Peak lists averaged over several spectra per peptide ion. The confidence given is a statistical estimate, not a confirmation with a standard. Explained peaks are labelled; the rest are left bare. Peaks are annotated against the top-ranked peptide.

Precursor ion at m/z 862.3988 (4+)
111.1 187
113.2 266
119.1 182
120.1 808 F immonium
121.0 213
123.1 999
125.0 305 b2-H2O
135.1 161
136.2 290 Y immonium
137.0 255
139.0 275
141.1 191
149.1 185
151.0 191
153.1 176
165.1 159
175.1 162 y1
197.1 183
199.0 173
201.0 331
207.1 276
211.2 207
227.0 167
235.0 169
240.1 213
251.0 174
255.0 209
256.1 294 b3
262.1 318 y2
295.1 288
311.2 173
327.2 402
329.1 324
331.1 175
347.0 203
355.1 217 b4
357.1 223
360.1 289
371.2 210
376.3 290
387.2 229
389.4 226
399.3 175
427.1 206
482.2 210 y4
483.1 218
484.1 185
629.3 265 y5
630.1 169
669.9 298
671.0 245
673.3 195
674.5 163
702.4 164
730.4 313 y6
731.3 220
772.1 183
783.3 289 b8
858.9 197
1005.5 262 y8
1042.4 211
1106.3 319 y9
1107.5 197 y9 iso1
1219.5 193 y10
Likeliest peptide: AALVADEIAEQAEFFSFGTN[Deamidated]DLTQM[Oxidation]TFGYSR 45% / AALVADEIAEQ[Deamidated]AEFFSFGTNDLTQM[Oxidation]TFGYSR 40%
Positional isomers that this scan does not fully resolve.

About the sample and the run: The origin of the sample is Zea mays. Fragmentation was done with HCD. Fragments were measured at unit resolution, so match them within 0.5 m/z.